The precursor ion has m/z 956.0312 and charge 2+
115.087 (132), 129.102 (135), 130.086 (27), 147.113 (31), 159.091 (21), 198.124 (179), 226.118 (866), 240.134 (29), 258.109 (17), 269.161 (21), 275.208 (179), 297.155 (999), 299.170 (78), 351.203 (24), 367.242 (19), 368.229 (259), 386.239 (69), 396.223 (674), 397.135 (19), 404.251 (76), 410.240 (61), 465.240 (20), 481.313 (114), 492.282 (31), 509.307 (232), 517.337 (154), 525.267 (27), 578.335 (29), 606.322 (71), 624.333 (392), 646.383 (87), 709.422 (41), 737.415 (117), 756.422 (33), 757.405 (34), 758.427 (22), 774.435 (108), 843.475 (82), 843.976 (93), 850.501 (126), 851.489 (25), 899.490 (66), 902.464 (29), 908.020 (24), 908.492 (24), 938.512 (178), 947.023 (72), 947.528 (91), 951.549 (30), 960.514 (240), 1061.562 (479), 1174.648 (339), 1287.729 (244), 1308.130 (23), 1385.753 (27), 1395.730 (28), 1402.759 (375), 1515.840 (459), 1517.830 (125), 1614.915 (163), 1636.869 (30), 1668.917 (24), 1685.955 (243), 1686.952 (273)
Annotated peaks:
147.113	y1 +K
275.208	y2 +K
404.251	y3 +E
517.337	y4 +L
646.383	y5 +E
774.435	y6 +Q
960.514	y7 +W
1061.562	y8 +T
1174.648	y9 +L
1287.729	y10 +L
1402.759	y11 +D
1515.840	y12 +L
758.427	y12++
1614.915	y13 +V
1685.955	y14 +A
843.475	y14++
226.118	b2 +PQ
297.155	b3 +A
396.223	b4 +V
509.307	b5 +L
624.333	b6 +D
737.415	b7 +L
850.501	b8 +L
951.549	b9 +T
1636.869	b14
129.102	y1-H2O
130.086	y1-NH3
386.239	y3-H2O
756.422	y6-H2O
757.405	y6-NH3
1668.917	y14-NH3
492.282	b5-NH3
606.322	b6-H2O
198.124	a2
269.161	a3
368.229	a4
481.313	a5
709.422	a7
947.023	parent-H2O++
947.528	parent-NH3++
258.109	int QE
299.170	int QAV
159.091	imm(W)
843.976	y14++ isotope
1686.952	y14 isotope
Putative peptide: PQAVLDLLTWQELEKK (prob. 99%)
PTMs: none
Molecular formula: C88H143N21O26
Monoisotopic mass: 1910.0513 Da
Precursor error: -1.8 ppm
Explained intensity: 90%
Bonds covered: 14 of 15
Protein's organism: Homo sapiens
Precursor neutral mass: 1910.048 Da
Order not shown by the fragments: P1-Q2

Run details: The sample derives from Homo sapiens. The experiment used HCD for fragmentation.